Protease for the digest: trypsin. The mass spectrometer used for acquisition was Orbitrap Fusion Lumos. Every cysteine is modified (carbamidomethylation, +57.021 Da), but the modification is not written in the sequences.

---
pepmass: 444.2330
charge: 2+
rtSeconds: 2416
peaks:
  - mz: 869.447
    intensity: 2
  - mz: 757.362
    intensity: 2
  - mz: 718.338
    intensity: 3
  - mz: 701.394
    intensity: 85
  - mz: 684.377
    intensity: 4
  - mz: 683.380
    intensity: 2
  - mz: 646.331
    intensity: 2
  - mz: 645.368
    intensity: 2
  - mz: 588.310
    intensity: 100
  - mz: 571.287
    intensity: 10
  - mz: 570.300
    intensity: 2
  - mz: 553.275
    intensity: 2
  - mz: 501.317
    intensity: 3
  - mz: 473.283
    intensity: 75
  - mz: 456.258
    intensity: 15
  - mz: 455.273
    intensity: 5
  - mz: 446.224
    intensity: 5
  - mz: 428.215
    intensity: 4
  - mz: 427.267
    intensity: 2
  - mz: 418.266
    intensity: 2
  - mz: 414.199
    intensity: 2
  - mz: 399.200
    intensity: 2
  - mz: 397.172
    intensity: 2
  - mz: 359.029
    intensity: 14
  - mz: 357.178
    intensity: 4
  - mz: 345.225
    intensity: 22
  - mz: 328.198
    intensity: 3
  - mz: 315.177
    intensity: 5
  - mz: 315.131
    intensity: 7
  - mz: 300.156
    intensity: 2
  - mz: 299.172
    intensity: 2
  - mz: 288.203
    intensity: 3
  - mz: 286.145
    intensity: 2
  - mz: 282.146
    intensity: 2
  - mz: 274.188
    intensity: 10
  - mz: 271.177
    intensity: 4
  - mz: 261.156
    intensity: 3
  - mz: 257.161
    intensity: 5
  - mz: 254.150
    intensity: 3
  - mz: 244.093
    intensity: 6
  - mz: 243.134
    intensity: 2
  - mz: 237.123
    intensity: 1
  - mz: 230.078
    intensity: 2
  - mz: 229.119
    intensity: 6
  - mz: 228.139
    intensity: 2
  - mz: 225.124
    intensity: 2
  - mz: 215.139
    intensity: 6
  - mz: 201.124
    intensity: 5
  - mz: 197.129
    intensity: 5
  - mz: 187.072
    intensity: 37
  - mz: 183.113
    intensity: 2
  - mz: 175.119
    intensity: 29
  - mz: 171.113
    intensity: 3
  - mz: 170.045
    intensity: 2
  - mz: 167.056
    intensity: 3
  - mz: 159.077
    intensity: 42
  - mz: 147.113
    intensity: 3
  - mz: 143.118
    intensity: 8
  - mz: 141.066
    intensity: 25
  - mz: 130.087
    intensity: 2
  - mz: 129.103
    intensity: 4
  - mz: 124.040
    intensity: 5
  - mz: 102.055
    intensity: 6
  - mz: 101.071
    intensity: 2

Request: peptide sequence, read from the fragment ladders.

For the precursor at m/z 444.2330 in charge state 2+, the neutral mass is 886.451 Da.

The y ladder begins at 19.018 (water plus a proton) and is read from the C-terminus:
y1 175.119: +156.101 = R
y2 274.188: +99.069 = V
y3 345.225: +71.037 = A
y4 473.283: +128.058 = Q
y5 588.310: +115.027 = D
y6 701.394: +113.084 = L/I
Taking the last y ion from MH+ leaves 186.06 = tentatively W, or A + D, or E + G, order unknown

The b-ion series, read from the N-terminus, with a start of 1.007 (one proton):
b(n) 187.072: +186.065 = tentatively W, or A + D, or E + G, order unknown
b(n) 300.156: +113.084 = L/I

Partial sequence: (186.065 Da)LDQAVR. L stands for leucine or isoleucine, which have the same mass.

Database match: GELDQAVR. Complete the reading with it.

GE weighs 186.064, for the gap of 186.065.
Whole peptide: calculated 886.451 Da, measured 886.451.

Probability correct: 0.99
Identified fragments: 175.119 y1 | 274.188 y2 | 345.225 y3 | 473.283 y4 | 588.310 y5 | 701.394 y6 | 187.072 b2 | 300.156 b3 | 257.161 y2-NH3 | 328.198 y3-NH3 | 455.273 y4-H2O | 456.258 y4-NH3 | 570.300 y5-H2O | 571.287 y5-NH3 | 286.145 y5-NH3^2 | 683.380 y6-H2O | 282.146 b3-H2O | 397.172 b4-H2O | 159.077 a2 | 143.118 internal AV-CO | 171.113 internal AV | 201.124 internal LD-CO | 215.139 internal EL-CO | 225.124 internal EL-H2O | 229.119 internal LD | 243.134 internal EL | 244.093 internal DQ | 299.172 internal QAV | 315.131 internal DQA | 357.178 internal LDQ | 414.199 internal DQAV | 428.215 internal LDQA | 101.071 imm(Q) | 102.055 imm(E)